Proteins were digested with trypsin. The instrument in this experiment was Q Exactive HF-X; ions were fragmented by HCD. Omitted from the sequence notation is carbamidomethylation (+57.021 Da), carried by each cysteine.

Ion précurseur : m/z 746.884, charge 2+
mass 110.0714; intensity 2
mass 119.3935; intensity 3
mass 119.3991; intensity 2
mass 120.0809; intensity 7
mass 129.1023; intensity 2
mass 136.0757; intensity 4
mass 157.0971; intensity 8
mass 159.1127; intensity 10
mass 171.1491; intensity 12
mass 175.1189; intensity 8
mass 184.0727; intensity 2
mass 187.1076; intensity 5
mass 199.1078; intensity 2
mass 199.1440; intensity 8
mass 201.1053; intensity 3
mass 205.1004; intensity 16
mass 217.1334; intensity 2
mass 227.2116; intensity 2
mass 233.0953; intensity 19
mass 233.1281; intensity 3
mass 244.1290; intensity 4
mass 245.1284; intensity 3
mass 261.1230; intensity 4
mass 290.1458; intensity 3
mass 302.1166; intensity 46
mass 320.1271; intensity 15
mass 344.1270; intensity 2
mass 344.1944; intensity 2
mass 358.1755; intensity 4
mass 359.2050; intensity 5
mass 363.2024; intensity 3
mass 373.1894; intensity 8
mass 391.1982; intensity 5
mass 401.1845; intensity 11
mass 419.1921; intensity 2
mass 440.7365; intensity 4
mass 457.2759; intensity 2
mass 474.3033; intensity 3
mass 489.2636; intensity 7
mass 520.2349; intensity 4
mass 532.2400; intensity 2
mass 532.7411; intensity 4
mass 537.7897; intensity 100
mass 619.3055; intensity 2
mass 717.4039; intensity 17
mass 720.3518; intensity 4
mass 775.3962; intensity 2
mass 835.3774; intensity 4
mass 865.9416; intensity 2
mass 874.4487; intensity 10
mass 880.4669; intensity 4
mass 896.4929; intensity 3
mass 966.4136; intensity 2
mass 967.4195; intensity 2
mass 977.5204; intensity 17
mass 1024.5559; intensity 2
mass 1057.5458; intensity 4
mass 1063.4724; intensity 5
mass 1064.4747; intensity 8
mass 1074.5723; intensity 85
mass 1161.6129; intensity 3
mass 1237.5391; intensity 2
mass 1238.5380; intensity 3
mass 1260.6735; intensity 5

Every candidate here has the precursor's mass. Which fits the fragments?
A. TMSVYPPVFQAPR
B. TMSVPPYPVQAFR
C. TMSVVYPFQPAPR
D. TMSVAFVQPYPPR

Answer: B (TMSVPPYPVQAFR). Matched b and y ions: 9 for A, 13 for B, 7 for C and 7 for D.

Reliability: 99%
Fragment matches:
* 175.12 = y1
* 717.40 = y6
* 359.21 = y6(2+)
* 880.47 = y7
* 440.74 = y7(2+)
* 977.52 = y8
* 489.26 = y8(2+)
* 1074.57 = y9
* 537.79 = y9(2+)
* 1260.67 = y11
* 233.10 = b2
* 320.13 = b3
* 419.19 = b4
* 1057.55 = y9-17
* 302.12 = b3-18
* 401.18 = b4-18
* 205.10 = a2
* 391.20 = a4
* 159.11 = int SV-28
* 187.11 = int SV
* 233.13 = int PY-28
* 261.12 = int PY
* 358.18 = int PPY
* 120.08 = imm F
* 136.08 = imm Y